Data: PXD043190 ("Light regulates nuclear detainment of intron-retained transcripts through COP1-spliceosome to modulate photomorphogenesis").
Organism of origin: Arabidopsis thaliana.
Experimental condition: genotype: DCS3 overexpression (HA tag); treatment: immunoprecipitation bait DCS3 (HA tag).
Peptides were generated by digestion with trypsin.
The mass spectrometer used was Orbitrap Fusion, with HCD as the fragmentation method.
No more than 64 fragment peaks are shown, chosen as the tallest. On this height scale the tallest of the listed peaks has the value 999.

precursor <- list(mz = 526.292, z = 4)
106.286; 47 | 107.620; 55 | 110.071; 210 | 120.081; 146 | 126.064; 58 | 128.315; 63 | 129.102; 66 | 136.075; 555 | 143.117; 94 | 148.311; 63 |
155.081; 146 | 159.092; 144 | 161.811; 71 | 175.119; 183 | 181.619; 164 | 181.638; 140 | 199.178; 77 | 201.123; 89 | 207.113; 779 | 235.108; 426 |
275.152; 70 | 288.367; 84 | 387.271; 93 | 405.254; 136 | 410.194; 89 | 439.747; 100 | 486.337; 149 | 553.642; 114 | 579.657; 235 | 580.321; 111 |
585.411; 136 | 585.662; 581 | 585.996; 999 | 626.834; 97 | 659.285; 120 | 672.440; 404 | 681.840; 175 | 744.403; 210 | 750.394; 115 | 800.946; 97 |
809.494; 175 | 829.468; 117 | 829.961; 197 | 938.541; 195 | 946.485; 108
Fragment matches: y1 (175.119), y3 (387.271), y4 (486.337), y5 (585.411), y6 (672.440), y7 (809.494), y7²⁺ (405.254), y8 (938.541), y13²⁺ (744.403), y14²⁺ (800.946), y15²⁺ (829.468), y16³⁺ (585.662), b2 (235.108), a2 (207.113), int. PG (155.081), immonium H (110.071), immonium Y (136.075), y16³⁺ 13C (585.996)
ID: AYIPGIGHNLQEHSVVLVR
ID confidence: 99%
Chemical formula: C95H152N28O26
Theoretical neutral mass: 2101.1433 Da
Explained intensity: 66%
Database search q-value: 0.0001
Precursor neutral mass: 2101.139 Da
Cleavage: one end was not made by the enzyme
Order not shown by the fragments: A1-Y2, G7-Q11, L17-V18